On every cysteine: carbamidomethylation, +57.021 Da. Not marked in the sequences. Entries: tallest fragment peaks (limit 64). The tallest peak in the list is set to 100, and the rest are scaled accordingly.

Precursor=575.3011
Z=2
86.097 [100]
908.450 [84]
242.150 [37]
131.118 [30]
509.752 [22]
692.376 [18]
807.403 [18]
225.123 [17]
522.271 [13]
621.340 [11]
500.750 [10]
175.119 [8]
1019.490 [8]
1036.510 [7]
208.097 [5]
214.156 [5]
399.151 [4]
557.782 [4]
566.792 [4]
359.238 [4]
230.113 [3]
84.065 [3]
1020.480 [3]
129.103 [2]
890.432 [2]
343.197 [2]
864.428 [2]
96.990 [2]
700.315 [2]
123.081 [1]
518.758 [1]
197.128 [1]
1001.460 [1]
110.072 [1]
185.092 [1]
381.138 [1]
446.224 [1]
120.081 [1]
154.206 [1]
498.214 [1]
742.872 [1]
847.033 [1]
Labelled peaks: y1 = 175.12, y3 = 359.24, y4 = 522.27, y5 = 621.34, y6 = 692.38, y7 = 807.40, y8 = 908.45, y9 = 1036.51, y9(2+) = 518.76, b2 = 242.15, b3 = 343.20, y8-18 = 890.43, y9-17 = 1019.49, y9-18(2+) = 509.75, b2-17 = 225.12, a2 = 214.16, prec-17(2+) = 566.79, int QT = 230.11, immonium L/I = 86.10
Potential peptides:
- IQTDAVM[Dioxidation]ALR, 0.45
- LQTDAVM[Dioxidation]ALR, 0.45
I/L variants: identical fragment masses.
Observed mass: 1148.588 Da

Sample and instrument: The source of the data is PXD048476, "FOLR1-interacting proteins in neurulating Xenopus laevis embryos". Species: Xenopus laevis. Peptides were produced with trypsin as the protease. The instrument in this experiment was Q Exactive.